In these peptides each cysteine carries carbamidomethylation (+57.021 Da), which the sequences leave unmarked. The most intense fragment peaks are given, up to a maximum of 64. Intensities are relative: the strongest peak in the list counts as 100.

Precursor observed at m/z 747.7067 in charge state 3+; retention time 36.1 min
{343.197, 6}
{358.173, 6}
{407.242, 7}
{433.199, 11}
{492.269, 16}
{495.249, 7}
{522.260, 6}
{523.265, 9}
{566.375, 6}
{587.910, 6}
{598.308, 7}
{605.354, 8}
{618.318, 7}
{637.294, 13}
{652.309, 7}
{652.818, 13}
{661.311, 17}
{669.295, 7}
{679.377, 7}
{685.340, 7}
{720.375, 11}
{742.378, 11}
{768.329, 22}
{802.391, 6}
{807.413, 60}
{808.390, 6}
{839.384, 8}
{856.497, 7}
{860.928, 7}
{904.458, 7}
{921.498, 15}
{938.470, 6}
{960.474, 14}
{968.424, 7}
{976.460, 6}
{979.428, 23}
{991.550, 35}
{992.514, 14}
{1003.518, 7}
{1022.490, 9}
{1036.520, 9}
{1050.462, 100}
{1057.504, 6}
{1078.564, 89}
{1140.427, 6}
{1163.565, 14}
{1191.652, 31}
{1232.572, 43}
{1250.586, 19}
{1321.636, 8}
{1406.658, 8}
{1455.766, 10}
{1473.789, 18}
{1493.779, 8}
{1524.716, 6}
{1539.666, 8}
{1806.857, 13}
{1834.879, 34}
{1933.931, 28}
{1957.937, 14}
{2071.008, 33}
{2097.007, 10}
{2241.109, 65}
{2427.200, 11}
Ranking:
1. VAHVDDMPNALSALSDLHAHK - confident
Modifications: none | Chemical formula: C96H153N29O31S | Bonds covered: 17 of 20 | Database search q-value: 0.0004 | Source protein: Hemoglobin subunit alpha (HBA1, P69905) | Precursor neutral mass: 2240.098 Da | Peptide ends: one end was not made by the enzyme
Assigned peaks:
{343.197, 6} [int(ALSA)]
{358.173, 6} [unassigned]
{407.242, 7} [b4]
{433.199, 11} [b8^2]
{492.269, 16} [y4]
{495.249, 7} [unassigned]
{522.260, 6} [b5]
{523.265, 9} [unassigned]
{566.375, 6} [unassigned]
{587.910, 6} [unassigned]
{598.308, 7} [unassigned]
{605.354, 8} [y5]
{618.318, 7} [unassigned]
{637.294, 13} [b6]
{652.309, 7} [b13-H2O^2]
{652.818, 13} [unassigned]
{661.311, 17} [b13^2]
{669.295, 7} [unassigned]
{679.377, 7} [unassigned]
{685.340, 7} [unassigned]
{720.375, 11} [y6]
{742.378, 11} [unassigned]
{768.329, 22} [b7]
{802.391, 6} [unassigned]
{807.413, 60} [y7]
{808.390, 6} [unassigned]
{839.384, 8} [unassigned]
{856.497, 7} [unassigned]
{860.928, 7} [unassigned]
{904.458, 7} [unassigned]
{921.498, 15} [unassigned]
{938.470, 6} [unassigned]
{960.474, 14} [unassigned]
{968.424, 7} [unassigned]
{976.460, 6} [unassigned]
{979.428, 23} [b9]
{991.550, 35} [y9]
{992.514, 14} [unassigned]
{1003.518, 7} [unassigned]
{1022.490, 9} [unassigned]
{1036.520, 9} [unassigned]
{1050.462, 100} [b10]
{1057.504, 6} [unassigned]
{1078.564, 89} [y10]
{1140.427, 6} [unassigned]
{1163.565, 14} [b11]
{1191.652, 31} [y11]
{1232.572, 43} [b12-H2O]
{1250.586, 19} [b12]
{1321.636, 8} [b13]
{1406.658, 8} [unassigned]
{1455.766, 10} [y14-H2O]
{1473.789, 18} [y14]
{1493.779, 8} [unassigned]
{1524.716, 6} [unassigned]
{1539.666, 8} [unassigned]
{1806.857, 13} [unassigned]
{1834.879, 34} [y17]
{1933.931, 28} [y18]
{1957.937, 14} [b19]
{2071.008, 33} [y19]
{2097.007, 10} [unassigned]
{2241.109, 65} [p]
{2427.200, 11} [unassigned]

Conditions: Taxonomy: Homo sapiens. The digest was prepared with trypsin. Spectra were acquired on maXis.